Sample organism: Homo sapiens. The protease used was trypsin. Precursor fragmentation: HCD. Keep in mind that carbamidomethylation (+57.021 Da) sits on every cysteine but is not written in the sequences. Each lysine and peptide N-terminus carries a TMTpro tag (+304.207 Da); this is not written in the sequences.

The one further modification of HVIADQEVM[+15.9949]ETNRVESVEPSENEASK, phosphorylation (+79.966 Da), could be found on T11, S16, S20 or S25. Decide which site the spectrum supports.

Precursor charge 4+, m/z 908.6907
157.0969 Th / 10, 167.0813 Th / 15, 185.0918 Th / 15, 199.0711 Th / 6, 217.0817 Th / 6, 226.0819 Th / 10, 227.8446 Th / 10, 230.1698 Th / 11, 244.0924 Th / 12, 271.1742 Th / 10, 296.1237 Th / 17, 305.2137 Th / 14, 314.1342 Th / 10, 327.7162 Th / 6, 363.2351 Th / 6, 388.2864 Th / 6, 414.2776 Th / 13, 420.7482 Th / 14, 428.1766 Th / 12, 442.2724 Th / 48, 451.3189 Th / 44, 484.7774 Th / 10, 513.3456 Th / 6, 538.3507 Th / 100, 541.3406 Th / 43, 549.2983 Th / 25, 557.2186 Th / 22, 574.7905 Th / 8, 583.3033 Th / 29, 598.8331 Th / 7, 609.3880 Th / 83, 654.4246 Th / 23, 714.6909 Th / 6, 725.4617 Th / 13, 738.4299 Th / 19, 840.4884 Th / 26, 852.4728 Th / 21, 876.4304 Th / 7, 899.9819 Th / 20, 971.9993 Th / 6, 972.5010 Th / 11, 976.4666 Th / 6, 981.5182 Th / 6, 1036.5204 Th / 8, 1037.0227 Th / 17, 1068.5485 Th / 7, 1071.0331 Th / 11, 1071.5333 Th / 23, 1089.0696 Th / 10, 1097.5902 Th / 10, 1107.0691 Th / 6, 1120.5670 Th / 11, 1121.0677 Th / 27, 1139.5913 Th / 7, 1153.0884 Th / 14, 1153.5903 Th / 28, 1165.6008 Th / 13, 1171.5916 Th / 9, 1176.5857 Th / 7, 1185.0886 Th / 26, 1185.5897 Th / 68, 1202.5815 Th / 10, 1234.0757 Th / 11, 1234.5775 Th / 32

HVIADQEVM[+15.9949]ETNRVES[+79.9663]VEPSENEASK, with S16 as the site. There is a fit between y8++ at 583.3033, y8 at 1165.6008 and b18++ at 1234.0757 and S16, and none between y8++ at 583.3033, y8 at 1165.6008 and b18++ at 1234.0757 and S20. Ion evidence (b14++ at 971.9993 and b15++ at 1036.5204) fits S16, not T11. When tested against y2 at 538.3507, y8++ at 583.3033 and y3 at 609.3880, the placement at S16 holds and the placement at S25 does not.

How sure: very strong
Interpreted peaks:
451.3189: y1 +K
538.3507: y2 +S
609.3880: y3 +A
738.4299: y4 +E
852.4728: y5 +N
981.5182: y6 +E
1068.5485: y7 +S
1165.6008: y8 +P
583.3033: y8++
442.2724: b1 +H
541.3406: b2 +V
271.1742: b2++
654.4246: b3 +I
327.7162: b3++
725.4617: b4 +A
363.2351: b4++
840.4884: b5 +D
420.7482: b5++
484.7774: b6++ +Q
1097.5902: b7 +E
549.2983: b7++
598.8331: b8++ +V
971.9993: b14++
1036.5204: b15++ +E
1234.0757: b18++ +S[+79.9663]VE
574.7905: y8-NH3++
1071.0331: b16-H3PO4++
1120.5670: b17-H3PO4++
1185.0886: b18-H3PO4++
414.2776: a1
513.3456: a2
157.0969: PS-CO internal
167.0813: PS-H2O internal
185.0918: PS internal
199.0711: SE-H2O internal
217.0817: SE internal
244.0924: DQ internal
296.1237: EPS-H2O internal
314.1342: EPS internal
428.1766: PSEN internal
557.2186: PSENE internal
305.2137: intact tag
972.5010: b14++ isotope
1037.0227: b15++ isotope
1071.5333: b16-H3PO4++ isotope
1121.0677: b17-H3PO4++ isotope
1185.5897: b18-H3PO4++ isotope
1234.5775: b18++ isotope